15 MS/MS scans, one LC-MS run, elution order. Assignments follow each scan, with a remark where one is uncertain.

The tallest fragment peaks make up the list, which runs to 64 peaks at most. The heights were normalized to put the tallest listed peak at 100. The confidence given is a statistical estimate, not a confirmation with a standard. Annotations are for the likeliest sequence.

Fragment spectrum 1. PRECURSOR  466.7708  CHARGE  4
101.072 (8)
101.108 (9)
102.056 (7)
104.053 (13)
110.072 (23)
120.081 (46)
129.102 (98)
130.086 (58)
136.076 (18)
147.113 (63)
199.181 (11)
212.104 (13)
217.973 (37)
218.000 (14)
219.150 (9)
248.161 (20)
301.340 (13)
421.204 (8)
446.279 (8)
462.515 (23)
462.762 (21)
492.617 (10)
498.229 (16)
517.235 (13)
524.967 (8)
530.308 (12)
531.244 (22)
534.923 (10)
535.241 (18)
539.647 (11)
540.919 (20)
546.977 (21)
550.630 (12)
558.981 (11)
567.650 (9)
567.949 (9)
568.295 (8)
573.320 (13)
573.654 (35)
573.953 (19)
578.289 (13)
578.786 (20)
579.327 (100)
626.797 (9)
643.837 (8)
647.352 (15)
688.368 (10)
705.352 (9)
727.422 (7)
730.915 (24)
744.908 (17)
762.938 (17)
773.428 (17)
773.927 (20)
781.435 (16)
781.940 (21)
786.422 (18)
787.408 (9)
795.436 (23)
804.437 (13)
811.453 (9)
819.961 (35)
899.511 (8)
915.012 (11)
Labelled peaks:
| m/z | ion |
|---|---|
| 579.327 | y16(3+) |
| 129.102 | y1-18 |
| 147.113 | y1 |
| 130.086 | y1-17 |
| 819.961 | y15(2+) |
| 462.515 | p-17(4+) |
| 546.977 | y15(3+) |
| 462.762 | p-17(4+) M+1 |
| 248.161 | y2 |
| 762.938 | y14(2+) |
| 573.320 | b16(3+) |
| 104.053 | imm M |
| 539.647 | b15(3+) |
| 101.108 | a1 |
| 811.453 | y15-17(2+) |
| 899.511 | y8 |
| 727.422 | y13(2+) |
Assignment: KPNATRPVTPPRGMITK, probability 0.90

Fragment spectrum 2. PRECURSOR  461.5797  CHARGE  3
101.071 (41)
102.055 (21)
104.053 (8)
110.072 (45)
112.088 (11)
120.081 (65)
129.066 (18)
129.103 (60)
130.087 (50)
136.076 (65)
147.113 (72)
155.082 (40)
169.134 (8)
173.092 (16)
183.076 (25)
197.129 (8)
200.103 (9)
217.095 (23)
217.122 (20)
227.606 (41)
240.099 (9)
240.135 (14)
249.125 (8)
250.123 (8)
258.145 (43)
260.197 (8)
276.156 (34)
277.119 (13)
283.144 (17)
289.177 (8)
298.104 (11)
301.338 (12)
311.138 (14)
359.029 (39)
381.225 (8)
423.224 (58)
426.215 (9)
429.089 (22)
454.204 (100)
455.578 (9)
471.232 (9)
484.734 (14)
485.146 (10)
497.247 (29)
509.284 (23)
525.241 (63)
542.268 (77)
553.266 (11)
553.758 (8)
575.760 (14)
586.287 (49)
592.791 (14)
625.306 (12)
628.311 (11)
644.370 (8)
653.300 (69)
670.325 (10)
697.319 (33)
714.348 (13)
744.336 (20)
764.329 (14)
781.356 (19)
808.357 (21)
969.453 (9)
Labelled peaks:
| m/z | ion |
|---|---|
| 147.113 | y1 |
| 129.103 | y1-18 |
| 130.087 | y1-17 |
| 110.072 | imm H |
| 101.071 | a1 |
| 509.284 | b4-17 |
| 102.055 | imm E |
| 744.336 | y6 |
| 484.734 | b8-18(2+) |
| 112.088 | imm R-17 |
| 553.266 | b9-18(2+) |
| 455.578 | p-18(3+) |
| 969.453 | b8-17 |
| 553.758 | b9-17(2+) |
| 260.197 | y2 |
| 381.225 | b3-17 |
Assignment: QLRQICEDHIK, probability 0.90

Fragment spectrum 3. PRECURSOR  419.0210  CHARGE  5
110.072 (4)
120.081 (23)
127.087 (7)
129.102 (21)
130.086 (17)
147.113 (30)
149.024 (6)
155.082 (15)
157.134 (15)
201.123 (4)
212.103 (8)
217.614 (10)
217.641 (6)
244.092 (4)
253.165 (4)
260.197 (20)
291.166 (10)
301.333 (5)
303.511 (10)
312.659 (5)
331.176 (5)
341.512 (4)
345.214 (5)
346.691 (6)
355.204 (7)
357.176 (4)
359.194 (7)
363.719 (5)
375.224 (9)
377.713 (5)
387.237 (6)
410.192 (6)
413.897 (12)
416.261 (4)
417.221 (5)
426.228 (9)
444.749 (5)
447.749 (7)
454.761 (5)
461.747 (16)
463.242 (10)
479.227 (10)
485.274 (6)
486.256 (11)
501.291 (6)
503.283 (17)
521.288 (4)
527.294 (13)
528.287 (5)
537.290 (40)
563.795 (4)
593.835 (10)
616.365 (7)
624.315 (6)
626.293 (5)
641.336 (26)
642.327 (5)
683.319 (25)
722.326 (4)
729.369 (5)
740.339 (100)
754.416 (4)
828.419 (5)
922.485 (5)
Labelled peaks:
| m/z | ion |
|---|---|
| 147.113 | y1 |
| 120.081 | imm F |
| 129.102 | y1-18 |
| 260.197 | y2 |
| 130.086 | y1-17 |
| 503.283 | b4-18 |
| 461.747 | b9(2+) |
| 463.242 | y8(2+) |
| 426.228 | b8(2+) |
| 922.485 | b9 |
| 828.419 | y7 |
| 417.221 | b8-18(2+) |
| 341.512 | y9(3+) |
| 110.072 | imm H |
Assignment: VQRHVSSGAFPPSTNEHLK, probability 0.90
Likely also present: IREQNLQDIK, 3+, precursor 419.57. Ions: y3 375.224, b4 527.294, y5 616.365, b5 641.336, b6 754.416

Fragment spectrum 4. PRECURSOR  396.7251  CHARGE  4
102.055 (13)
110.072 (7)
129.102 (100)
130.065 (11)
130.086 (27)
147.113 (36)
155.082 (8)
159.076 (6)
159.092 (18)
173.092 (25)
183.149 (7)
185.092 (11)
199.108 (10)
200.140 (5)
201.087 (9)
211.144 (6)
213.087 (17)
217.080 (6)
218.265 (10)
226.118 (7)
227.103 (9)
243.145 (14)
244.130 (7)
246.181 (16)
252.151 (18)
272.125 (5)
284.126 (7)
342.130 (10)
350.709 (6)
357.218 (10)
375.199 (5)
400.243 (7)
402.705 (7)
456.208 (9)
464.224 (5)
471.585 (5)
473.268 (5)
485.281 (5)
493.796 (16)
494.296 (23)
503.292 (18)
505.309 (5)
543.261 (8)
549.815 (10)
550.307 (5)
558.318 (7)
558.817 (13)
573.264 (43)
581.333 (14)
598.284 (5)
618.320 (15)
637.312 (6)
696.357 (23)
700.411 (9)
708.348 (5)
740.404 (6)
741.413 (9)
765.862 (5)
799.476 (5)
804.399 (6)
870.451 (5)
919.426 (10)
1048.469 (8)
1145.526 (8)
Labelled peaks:
| m/z | ion |
|---|---|
| 129.102 | y1-18 |
| 147.113 | y1 |
| 130.086 | y1-17 |
| 102.055 | imm E |
| 700.411 | y6 |
| 400.243 | y7(2+) |
| 740.404 | y14-17(2+) |
| 217.080 | b2 |
| 350.709 | y6(2+) |
| 799.476 | y7 |
| 505.309 | y9(2+) |
Assignment: SEVTASPLVGPDRKK, probability 0.90
Likely also present: IKDPDAAKPEDWDERAK, 5+, precursor 397.60. Ions: y4 503.292, y5 618.320, y6 804.399, y7 919.426, y8 1048.469, y9 1145.526

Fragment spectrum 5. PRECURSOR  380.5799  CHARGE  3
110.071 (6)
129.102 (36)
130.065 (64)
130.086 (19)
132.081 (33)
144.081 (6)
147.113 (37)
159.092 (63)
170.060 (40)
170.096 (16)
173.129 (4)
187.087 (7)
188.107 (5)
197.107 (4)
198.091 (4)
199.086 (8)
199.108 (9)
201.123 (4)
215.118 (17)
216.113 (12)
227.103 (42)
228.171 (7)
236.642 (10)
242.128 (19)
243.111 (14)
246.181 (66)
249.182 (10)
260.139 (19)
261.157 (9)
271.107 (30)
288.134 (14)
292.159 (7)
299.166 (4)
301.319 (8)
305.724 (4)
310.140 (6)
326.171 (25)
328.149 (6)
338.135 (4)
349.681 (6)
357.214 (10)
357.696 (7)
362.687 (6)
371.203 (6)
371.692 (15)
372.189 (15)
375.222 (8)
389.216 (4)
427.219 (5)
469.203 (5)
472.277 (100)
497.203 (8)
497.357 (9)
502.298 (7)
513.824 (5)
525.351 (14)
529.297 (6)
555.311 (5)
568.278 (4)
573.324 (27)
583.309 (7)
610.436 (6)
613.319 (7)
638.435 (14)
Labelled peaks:
| m/z | ion |
|---|---|
| 147.113 | y1 |
| 129.102 | y1-18 |
| 130.086 | y1-17 |
| 372.189 | y4-17 |
| 638.435 | b6 |
| 525.351 | b5 |
| 261.157 | y3 |
| 497.357 | a5 |
| 502.298 | y5 |
| 610.436 | a6 |
| 371.203 | y4-18 |
| 513.824 | y10(2+) |
| 389.216 | y4 |
Assignment: IVRGVIIQGGK, probability 0.90

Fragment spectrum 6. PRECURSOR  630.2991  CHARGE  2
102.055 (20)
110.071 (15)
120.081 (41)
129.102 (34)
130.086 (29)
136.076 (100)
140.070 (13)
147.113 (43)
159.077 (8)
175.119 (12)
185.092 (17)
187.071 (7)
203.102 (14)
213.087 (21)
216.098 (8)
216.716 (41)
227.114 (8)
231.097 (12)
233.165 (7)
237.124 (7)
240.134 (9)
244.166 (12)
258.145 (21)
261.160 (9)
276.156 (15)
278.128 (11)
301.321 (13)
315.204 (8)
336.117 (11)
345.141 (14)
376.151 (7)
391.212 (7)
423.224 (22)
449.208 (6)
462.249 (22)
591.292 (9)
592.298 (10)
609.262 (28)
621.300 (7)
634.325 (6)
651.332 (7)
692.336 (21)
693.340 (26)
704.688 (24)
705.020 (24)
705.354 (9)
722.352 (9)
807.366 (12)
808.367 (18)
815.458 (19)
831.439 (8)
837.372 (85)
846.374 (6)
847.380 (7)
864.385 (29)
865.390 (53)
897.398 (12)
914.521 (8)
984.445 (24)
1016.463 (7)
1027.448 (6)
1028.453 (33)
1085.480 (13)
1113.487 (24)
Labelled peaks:
| m/z | ion |
|---|---|
| 136.076 | imm Y |
| 837.372 | b7 |
| 147.113 | y1 |
| 120.081 | imm F |
| 129.102 | y1-18 |
| 130.086 | y1-17 |
| 609.262 | b5 |
| 1113.487 | b9 |
| 984.445 | b8 |
| 423.224 | y3 |
| 258.145 | y2-18 |
| 102.055 | imm E |
| 276.156 | y2 |
| 722.352 | b6 |
| 227.114 | b2-17 |
| 621.300 | p-18(2+) |
| 651.332 | y5 |
| 1016.463 | y8 |
Assignment: SRYSDLDFEK, probability 0.99
Likely also present: ETYGDTEAICR, 2+, precursor 629.27. Ions: y1 175.119, b2 231.097, y2 278.128, y3 391.212, y4 462.249, y5 591.292, y6 692.336, y7 807.366, y8 864.385, y9 1027.448

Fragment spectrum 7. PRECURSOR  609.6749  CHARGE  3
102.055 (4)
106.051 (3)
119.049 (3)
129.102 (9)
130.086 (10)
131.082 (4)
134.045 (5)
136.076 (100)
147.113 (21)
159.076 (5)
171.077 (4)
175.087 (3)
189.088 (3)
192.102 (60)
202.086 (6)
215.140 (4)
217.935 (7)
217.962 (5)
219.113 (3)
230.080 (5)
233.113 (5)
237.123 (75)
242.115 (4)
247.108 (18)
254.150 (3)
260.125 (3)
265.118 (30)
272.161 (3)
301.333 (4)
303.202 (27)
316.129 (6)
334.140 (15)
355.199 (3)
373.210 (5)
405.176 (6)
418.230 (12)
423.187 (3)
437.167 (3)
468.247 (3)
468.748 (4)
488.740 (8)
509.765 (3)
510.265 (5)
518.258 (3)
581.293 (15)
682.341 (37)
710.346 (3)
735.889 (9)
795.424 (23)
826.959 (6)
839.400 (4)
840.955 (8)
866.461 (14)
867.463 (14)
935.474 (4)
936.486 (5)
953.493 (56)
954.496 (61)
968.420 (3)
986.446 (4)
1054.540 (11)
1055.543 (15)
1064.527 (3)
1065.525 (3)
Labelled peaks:
| m/z | ion |
|---|---|
| 147.113 | y1 |
| 130.086 | y1-17 |
| 129.102 | y1-18 |
| 735.889 | b15(2+) |
| 840.955 | b17(2+) |
| 102.055 | imm E |
| 272.161 | a3 |
Assignment: GLESRADSIGSGRAIPIK, probability 0.60 / none of these, probability 0.40

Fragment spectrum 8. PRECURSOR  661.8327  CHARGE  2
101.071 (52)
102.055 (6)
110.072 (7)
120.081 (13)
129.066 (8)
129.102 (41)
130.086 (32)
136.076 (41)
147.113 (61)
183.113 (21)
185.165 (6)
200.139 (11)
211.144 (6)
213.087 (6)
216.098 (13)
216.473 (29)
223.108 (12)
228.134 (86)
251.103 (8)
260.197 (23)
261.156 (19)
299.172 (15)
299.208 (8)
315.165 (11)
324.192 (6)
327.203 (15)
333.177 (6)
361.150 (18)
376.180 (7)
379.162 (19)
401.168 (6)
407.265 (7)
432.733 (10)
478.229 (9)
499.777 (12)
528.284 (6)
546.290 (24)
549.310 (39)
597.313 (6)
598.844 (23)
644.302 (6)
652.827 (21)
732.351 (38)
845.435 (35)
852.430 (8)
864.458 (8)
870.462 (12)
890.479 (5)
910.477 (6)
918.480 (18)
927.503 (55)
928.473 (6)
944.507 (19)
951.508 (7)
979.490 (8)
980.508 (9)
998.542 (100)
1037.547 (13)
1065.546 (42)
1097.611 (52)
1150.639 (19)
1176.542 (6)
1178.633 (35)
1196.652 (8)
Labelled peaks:
| m/z | ion |
|---|---|
| 147.113 | y1 |
| 129.102 | y1-18 |
| 130.086 | y1-17 |
| 652.827 | p-18(2+) |
| 120.081 | imm F |
| 315.165 | y3-18 |
| 432.733 | y7(2+) |
| 979.490 | y8 |
| 864.458 | y7 |
| 102.055 | a1 |
| 597.313 | y10(2+) |
| 333.177 | y3 |
| 213.087 | b2-18 |
Assignment: ETLDFREVGEK, probability 0.90

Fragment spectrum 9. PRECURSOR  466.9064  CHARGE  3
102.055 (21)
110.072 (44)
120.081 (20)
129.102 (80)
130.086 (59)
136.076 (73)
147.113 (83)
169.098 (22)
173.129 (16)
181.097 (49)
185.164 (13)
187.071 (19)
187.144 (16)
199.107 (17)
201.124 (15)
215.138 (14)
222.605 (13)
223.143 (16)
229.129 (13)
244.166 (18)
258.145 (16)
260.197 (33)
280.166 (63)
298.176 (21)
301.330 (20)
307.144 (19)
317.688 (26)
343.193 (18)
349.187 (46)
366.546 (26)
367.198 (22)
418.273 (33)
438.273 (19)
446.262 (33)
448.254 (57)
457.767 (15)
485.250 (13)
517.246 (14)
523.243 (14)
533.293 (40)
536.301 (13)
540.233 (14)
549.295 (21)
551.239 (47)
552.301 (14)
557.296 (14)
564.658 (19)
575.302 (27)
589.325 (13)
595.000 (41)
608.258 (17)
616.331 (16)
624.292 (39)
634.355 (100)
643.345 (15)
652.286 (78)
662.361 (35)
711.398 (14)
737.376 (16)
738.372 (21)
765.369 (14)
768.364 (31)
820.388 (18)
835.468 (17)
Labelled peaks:
| m/z | ion |
|---|---|
| 147.113 | y1 |
| 129.102 | y1-18 |
| 652.286 | b6 |
| 130.086 | y1-17 |
| 551.239 | b5 |
| 533.293 | y5 |
| 624.292 | a6 |
| 260.197 | y2 |
| 120.081 | imm F |
| 737.376 | a7 |
| 258.145 | y5-18(2+) |
| 616.331 | y6-18 |
| 201.124 | y4-17(2+) |
| 765.369 | b7 |
| 523.243 | a5 |
Assignment: RFSGCTLTDGTLK, probability 0.99

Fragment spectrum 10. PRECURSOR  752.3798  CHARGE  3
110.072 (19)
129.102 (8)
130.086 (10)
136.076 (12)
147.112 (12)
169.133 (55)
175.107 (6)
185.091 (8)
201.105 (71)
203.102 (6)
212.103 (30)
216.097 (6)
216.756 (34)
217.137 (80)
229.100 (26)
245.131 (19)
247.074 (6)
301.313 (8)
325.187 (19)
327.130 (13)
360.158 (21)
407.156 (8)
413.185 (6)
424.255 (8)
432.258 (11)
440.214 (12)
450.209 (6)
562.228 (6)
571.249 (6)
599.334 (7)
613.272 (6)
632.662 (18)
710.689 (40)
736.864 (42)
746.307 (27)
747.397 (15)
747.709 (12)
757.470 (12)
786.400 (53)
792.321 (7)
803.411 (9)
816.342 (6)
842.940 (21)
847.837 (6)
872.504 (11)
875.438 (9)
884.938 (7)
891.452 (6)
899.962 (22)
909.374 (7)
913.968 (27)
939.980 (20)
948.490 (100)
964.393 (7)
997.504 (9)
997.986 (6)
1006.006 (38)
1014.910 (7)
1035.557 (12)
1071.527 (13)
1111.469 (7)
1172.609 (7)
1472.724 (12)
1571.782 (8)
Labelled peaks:
| m/z | ion |
|---|---|
| 948.490 | y17(2+) |
| 217.137 | a2 |
| 786.400 | y14(2+) |
| 736.864 | y13(2+) |
| 1006.006 | y18(2+) |
| 212.103 | int(PN) |
| 899.962 | y16(2+) |
| 842.940 | y15(2+) |
| 360.158 | b3 |
| 939.980 | y17-17(2+) |
| 325.187 | int(PNI) |
| 110.072 | imm H |
| 245.131 | b2 |
| 632.662 | y17(3+) |
| 1071.527 | y19(2+) |
| 327.130 | int(DPN) |
| 440.214 | int(DPNI) |
| 757.470 | y7 |
| 136.076 | imm Y |
| 147.112 | y1 |
| 1035.557 | y9 |
| 1472.724 | y13 |
| 872.504 | y8 |
| 130.086 | y1-17 |
| 129.102 | y1-18 |
| 1571.782 | y14 |
| 424.255 | int(PNIV) |
| 1172.609 | y10 |
| 247.074 | int(MD) |
| 891.452 | y16-17(2+) |
| 571.249 | b5 |
Assignment: IMDPNIVGNEHYDVARGVQK, probability 0.99

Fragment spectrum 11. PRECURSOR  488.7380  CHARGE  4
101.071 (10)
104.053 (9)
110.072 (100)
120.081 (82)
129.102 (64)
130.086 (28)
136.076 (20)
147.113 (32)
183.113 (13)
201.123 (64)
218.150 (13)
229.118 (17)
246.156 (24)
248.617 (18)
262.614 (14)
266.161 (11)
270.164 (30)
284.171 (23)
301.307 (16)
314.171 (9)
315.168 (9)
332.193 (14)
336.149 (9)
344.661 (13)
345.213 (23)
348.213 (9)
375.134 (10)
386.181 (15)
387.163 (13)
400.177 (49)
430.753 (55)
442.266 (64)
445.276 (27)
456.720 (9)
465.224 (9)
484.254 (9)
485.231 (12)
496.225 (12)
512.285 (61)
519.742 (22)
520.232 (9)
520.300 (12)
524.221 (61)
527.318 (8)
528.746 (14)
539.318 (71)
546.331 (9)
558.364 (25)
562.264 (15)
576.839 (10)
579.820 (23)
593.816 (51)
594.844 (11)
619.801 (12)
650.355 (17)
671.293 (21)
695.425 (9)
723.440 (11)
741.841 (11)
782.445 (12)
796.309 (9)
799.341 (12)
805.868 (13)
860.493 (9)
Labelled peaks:
| m/z | ion |
|---|---|
| 110.072 | imm H |
| 201.123 | a2 |
| 129.102 | y1-18 |
| 147.113 | y1 |
| 130.086 | y1-17 |
| 284.171 | y2 |
| 136.076 | imm Y |
| 229.118 | b2 |
| 562.264 | y4 |
| 805.868 | y13(2+) |
| 266.161 | y2-18 |
| 796.309 | y6 |
| 104.053 | imm M |
Assignment: IDLEVRSLETCMYDHK, probability 0.90
Likely also present: DRDHFQLGSLSHLLNAK, 4+, precursor 488.51. Ions: y2 218.150, y3 332.193, b3 387.163, y4 445.276, b4 524.221, y5 558.364, b5 671.293, y7 782.445, b6 799.341

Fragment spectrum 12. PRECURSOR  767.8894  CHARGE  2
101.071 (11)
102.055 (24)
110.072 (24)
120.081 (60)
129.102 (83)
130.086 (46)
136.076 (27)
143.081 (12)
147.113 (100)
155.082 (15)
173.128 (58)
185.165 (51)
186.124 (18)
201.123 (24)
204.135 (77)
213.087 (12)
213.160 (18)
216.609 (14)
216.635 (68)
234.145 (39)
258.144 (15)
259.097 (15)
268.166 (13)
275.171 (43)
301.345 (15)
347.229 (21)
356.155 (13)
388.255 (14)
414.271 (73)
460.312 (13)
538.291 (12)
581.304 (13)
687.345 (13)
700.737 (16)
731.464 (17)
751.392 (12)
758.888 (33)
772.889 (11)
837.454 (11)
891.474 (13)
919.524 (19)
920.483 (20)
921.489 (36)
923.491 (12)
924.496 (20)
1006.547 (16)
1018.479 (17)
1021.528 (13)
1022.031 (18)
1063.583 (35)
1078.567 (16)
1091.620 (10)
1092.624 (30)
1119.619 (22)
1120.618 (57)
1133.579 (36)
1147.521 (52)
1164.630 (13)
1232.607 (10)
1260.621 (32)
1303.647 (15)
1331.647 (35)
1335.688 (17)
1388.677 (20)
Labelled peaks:
| m/z | ion |
|---|---|
| 147.113 | y1 |
| 129.102 | y1-18 |
| 204.135 | y2 |
| 120.081 | imm F |
| 1147.521 | b9 |
| 130.086 | y1-17 |
| 275.171 | y3 |
| 1331.647 | b11 |
| 758.888 | p-18(2+) |
| 1260.621 | b10 |
| 102.055 | a1 |
| 1388.677 | b12 |
| 186.124 | y2-18 |
| 1018.479 | b8 |
| 1303.647 | a11 |
| 259.097 | b2 |
| 258.144 | y3-17 |
| 388.255 | y4 |
Assignment: EEVLRDFEELAGK, probability 0.99

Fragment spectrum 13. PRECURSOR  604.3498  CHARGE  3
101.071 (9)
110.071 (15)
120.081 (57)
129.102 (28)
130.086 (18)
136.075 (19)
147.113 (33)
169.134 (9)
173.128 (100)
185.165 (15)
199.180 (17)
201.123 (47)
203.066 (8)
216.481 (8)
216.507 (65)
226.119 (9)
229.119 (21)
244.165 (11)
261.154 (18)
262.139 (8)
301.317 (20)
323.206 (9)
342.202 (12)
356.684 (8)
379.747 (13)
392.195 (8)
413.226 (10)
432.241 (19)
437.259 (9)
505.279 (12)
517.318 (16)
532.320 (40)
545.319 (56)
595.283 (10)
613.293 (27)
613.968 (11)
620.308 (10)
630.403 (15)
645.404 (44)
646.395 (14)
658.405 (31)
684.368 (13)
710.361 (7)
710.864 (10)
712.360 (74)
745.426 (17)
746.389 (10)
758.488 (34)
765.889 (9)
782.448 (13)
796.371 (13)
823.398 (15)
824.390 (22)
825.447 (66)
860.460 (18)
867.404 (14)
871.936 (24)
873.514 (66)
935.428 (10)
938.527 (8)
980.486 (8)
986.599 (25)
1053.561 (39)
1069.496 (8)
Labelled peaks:
| m/z | ion |
|---|---|
| 712.360 | b6 |
| 825.447 | b7 |
| 873.514 | y7 |
| 645.404 | y5 |
| 532.320 | y4 |
| 1053.561 | b9 |
| 758.488 | y6 |
| 147.113 | y1 |
| 129.102 | y1-18 |
| 613.293 | b5 |
| 986.599 | y8 |
| 130.086 | y1-17 |
| 684.368 | a6 |
| 782.448 | b13(2+) |
| 379.747 | y6(2+) |
| 342.202 | int(LID) |
| 595.283 | b5-18 |
| 413.226 | b7(2+) |
| 437.259 | y7(2+) |
| 101.071 | imm Q |
| 323.206 | y5(2+) |
| 356.684 | b6(2+) |
| 938.527 | b8 |
Assignment: ERPETVLIDLIQRTK, probability 0.98

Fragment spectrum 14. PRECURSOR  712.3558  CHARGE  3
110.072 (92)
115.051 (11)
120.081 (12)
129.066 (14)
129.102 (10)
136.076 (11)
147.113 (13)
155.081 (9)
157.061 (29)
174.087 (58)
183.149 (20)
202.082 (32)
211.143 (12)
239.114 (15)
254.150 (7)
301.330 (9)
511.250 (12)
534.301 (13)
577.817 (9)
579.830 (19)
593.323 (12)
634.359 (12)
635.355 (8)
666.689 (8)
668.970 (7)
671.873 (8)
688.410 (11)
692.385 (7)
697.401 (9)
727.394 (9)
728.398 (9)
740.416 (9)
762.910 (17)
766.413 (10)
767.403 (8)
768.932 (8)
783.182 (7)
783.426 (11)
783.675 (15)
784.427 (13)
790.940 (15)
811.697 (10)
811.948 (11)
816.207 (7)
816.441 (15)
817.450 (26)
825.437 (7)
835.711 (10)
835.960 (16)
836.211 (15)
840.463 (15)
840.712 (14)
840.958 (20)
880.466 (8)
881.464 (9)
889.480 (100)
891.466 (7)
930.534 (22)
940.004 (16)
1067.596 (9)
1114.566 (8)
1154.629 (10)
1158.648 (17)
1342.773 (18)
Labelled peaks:
| m/z | ion |
|---|---|
| 147.113 | y1 |
| 784.427 | b7 |
| 511.250 | y10(2+) |
| 766.413 | b7-18 |
| 129.102 | y1-18 |
| 697.401 | b6 |
| 767.403 | b7-17 |
| 1114.566 | b10 |
Assignment: (ac)-TVRNIASICNMGTNASALEK, probability 0.60 / none of these, probability 0.40
Likely also present: NSPLVSRLTLYDIAHTPGVAADLSHIETRANVK, 5+, precursor 712.59. Ions: b2 202.082, y6 688.410, y7 817.450, y8 930.534, y9 1067.596, y10 1154.629

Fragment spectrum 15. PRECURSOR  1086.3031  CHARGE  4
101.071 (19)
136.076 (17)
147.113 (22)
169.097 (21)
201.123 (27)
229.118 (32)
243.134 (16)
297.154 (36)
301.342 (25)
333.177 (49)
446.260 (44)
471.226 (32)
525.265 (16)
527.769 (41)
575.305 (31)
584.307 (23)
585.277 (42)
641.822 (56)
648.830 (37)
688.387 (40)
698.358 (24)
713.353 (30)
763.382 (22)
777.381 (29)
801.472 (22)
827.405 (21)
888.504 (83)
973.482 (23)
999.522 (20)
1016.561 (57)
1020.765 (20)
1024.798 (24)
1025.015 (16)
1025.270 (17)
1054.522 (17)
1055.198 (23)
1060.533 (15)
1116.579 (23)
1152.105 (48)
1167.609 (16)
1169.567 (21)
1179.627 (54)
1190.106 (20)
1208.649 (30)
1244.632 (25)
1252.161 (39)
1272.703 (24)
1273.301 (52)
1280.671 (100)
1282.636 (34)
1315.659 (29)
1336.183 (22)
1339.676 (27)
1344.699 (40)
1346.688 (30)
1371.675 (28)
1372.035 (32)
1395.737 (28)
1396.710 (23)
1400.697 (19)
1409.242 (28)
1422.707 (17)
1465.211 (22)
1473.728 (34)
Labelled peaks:
| m/z | ion |
|---|---|
| 1280.671 | y23(2+) |
| 888.504 | y8 |
| 1016.561 | y9 |
| 641.822 | b12(2+) |
| 1179.627 | y10 |
| 333.177 | y3 |
| 1152.105 | y20(2+) |
| 446.260 | y4 |
| 585.277 | b11(2+) |
| 688.387 | y6 |
| 1344.699 | y24(2+) |
| 1252.161 | y22(2+) |
| 297.154 | int(PAQ) |
| 1282.636 | b12 |
| 1473.728 | y26(2+) |
| 229.118 | b2 |
| 575.305 | y5 |
| 1346.688 | b25(2+) |
| 1208.649 | y21(2+) |
| 1315.659 | y35(3+) |
| 1409.242 | y25(2+) |
| 1395.737 | b13 |
| 1371.675 | y37(3+) |
| 201.123 | a2 |
| 698.358 | b13(2+) |
| 973.482 | y17-17(2+) |
| 1116.579 | y19(2+) |
| 1465.211 | y26-17(2+) |
| 1336.183 | y24-17(2+) |
| 801.472 | y7 |
| 147.113 | y1 |
| 169.097 | int(PA) |
| 1169.567 | b11 |
| 827.405 | b15(2+) |
| 999.522 | y9-17 |
| 1190.106 | b22(2+) |
| 101.071 | imm Q |
| 1400.697 | y25-17(2+) |
| 136.076 | imm Y |
| 525.265 | b5 |
| 243.134 | int(LE) |
Assignment: LDPAQSASRENLLEEQGSIALRQGQIDNQYQSLLELGEK as its M+1 isotope, probability 0.90

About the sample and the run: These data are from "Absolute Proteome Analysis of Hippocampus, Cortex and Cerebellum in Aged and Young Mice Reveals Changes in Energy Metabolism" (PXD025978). Sample organism: Mus musculus. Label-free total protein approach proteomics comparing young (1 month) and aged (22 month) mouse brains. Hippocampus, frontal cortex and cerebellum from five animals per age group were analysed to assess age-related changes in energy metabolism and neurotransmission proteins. The sample: strain: C57BL/10J; extract: SDS lysate, MED FASP LysC and trypsin digest. The proteins were cleaved with trypsin. Peptides were fragmented with HCD and the spectra were recorded on Q Exactive HF.